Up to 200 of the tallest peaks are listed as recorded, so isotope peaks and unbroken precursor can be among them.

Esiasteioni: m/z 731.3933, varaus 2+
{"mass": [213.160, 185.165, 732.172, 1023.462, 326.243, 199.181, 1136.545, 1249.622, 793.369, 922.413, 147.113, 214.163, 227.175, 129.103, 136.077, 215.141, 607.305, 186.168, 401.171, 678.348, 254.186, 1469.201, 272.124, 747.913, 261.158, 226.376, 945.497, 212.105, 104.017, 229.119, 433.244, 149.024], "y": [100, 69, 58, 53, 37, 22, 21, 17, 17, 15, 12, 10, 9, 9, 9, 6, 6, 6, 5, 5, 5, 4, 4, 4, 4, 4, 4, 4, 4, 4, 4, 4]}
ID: LVLLTEDASSNTAK
Est. probability: 99%
Other candidates: none
Molecular formula: C62H108N16O24
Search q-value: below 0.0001
Peaks accounted for:
129.103  y1-H2O
147.113  y1
185.165  a2
186.168  a2 isotope
199.181  internal LL-CO
213.160  b2
214.163  b2 isotope
215.141  internal LT
227.175  internal LL
326.243  b3
433.244  y4
607.305  y6
678.348  y7
793.369  y8
922.413  y9
1023.462  y10
1136.545  y11
1249.622  y12

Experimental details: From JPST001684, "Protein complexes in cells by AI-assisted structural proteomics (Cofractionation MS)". The sample under study is from Bacillus subtilis subsp. subtilis str. 168. Recorded for this sample: strain: 168. Digestion: trypsin. Data were collected on Q Exactive.